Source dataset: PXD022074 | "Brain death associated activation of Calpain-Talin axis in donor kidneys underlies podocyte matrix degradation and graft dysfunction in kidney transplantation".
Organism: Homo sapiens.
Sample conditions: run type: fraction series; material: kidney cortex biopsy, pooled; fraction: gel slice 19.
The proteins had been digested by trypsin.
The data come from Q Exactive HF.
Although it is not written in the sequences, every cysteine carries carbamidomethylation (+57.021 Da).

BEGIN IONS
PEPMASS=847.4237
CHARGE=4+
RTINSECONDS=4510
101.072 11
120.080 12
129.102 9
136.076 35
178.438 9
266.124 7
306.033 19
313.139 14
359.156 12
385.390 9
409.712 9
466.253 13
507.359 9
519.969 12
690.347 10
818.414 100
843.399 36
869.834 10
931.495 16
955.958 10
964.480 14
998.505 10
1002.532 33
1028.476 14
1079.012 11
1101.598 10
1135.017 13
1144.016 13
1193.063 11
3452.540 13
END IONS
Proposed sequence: RLEAGYQIAVETEQIGQEMLENLSHDREK (0.90)
Monoisotopic mass: 3385.6572 Da; Precursor mass error: +2.5 ppm; Matched intensity: 70%; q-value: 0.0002; Organism: Homo sapiens; Neutral mass: 3385.666 Da; Residues the ladder does not order: R1-Y6, E13-I15, G16-E21, N22-K29
Peaks accounted for:
101.07 → imm(Q)
129.10 → y1-H2O
136.08 → imm(Y)
359.16 → internal-TEQ
409.71 → b7 2+
466.25 → b8 2+
690.35 → b6
818.41 → b7
843.40 → y14 2+
931.50 → b8
998.51 → y8
1002.53 → b9
1028.48 → y17 2+
1079.01 → y18 2+
1101.60 → b10
1135.02 → y19-NH3 2+
1193.06 → y20 2+